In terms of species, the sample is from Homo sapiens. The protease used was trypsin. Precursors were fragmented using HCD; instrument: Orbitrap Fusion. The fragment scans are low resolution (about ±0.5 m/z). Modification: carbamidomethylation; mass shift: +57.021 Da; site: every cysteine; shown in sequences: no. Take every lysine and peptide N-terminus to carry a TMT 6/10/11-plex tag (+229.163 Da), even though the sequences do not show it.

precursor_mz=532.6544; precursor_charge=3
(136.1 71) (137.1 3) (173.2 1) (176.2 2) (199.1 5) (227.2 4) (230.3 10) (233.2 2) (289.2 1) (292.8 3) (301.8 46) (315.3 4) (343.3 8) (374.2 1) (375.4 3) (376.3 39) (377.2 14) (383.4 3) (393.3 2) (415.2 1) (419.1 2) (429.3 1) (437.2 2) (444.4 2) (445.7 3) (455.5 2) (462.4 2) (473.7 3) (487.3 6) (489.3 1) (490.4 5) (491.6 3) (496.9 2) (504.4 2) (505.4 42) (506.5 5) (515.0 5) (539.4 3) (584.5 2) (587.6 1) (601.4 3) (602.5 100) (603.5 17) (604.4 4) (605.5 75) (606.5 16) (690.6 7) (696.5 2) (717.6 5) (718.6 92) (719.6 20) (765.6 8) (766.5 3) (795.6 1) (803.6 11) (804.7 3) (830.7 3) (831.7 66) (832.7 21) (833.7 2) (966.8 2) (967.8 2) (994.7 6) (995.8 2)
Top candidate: LFDLLYPEK
Match probability: 0.99
Other contenders: none close
Modified residues: only the fixed ones
Chemical formula: C72[13C]8H124N12[15N]2O19
Calculated mass: 1594.9376 Da
Mass error: +2.3 ppm
Bond coverage: 8 of 8
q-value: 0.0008
Neutral mass: 1594.941 Da
Residues whose order the peaks leave open: none
Interpreted peaks: 602.5 is y3, 718.6 is b4, 605.5 is b3, 136.1 is immonium Y, 831.7 is b5, 301.8 is y3++, 505.4 is y2, 376.3 is y1, 832.7 is b5 isotope, 719.6 is b4 isotope, 603.5 is y3 isotope, 606.5 is b3 isotope, 377.2 is y1 isotope, 803.6 is a5, 765.6 is y4, 343.3 is b1, 994.7 is b6, 506.5 is y2 isotope, 490.4 is b2, 315.3 is a1, 383.4 is y4++, 766.5 is y4 isotope, 995.8 is b6 isotope